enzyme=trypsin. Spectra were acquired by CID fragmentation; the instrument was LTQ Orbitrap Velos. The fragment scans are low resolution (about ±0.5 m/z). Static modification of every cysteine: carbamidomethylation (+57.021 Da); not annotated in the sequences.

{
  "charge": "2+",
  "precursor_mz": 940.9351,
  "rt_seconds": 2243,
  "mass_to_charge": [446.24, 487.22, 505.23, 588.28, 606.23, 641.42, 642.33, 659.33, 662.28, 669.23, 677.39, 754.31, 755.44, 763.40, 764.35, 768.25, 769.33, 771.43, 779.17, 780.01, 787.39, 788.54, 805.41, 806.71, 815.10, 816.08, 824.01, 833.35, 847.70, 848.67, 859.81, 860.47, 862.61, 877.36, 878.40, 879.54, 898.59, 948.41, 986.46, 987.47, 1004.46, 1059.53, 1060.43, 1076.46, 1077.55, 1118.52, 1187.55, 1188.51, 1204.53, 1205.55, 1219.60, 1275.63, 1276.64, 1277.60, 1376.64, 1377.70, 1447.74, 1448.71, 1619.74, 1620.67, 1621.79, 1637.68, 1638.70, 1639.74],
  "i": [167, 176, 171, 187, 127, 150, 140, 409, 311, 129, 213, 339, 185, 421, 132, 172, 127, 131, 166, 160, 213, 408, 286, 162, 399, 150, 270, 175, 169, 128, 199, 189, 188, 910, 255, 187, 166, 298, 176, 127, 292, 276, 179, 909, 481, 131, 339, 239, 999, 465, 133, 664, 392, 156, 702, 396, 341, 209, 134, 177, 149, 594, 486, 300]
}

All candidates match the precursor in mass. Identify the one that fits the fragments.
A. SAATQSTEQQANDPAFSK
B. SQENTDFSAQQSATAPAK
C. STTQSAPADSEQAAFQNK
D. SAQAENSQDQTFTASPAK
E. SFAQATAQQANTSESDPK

Answer: E

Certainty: secure, 99%
Labelled peaks: y11 = 1204.53, y8 = 877.36, y10 = 1076.46, y13 = 1376.64, y12 = 1275.63, b16 = 1637.68, b16 iso1 = 1638.70, y10 iso1 = 1077.55, y11 iso1 = 1205.55, y7 = 763.40, b7-H2O = 659.33, y15 2+ = 788.54, y13 iso1 = 1377.70, y12 iso1 = 1276.64, y14 = 1447.74, y11-NH3 = 1187.55, y6 = 662.28, y9 = 948.41, b10 = 1004.46, b8 = 805.41, y16 2+ = 824.01, y8 iso1 = 878.40, y11-NH3 iso1 = 1188.51, b8-H2O = 787.39, b7 = 677.39, y14 iso1 = 1448.71, b6-H2O = 588.28, b16-NH3 = 1620.67, b5-H2O = 487.22, b10-H2O = 986.46, b5 = 505.23, y4 = 446.24, b16-NH3 iso1 = 1621.79, b16-H2O = 1619.74, b12 = 1219.60, y7 iso1 = 764.35, b11 = 1118.52, b6 = 606.23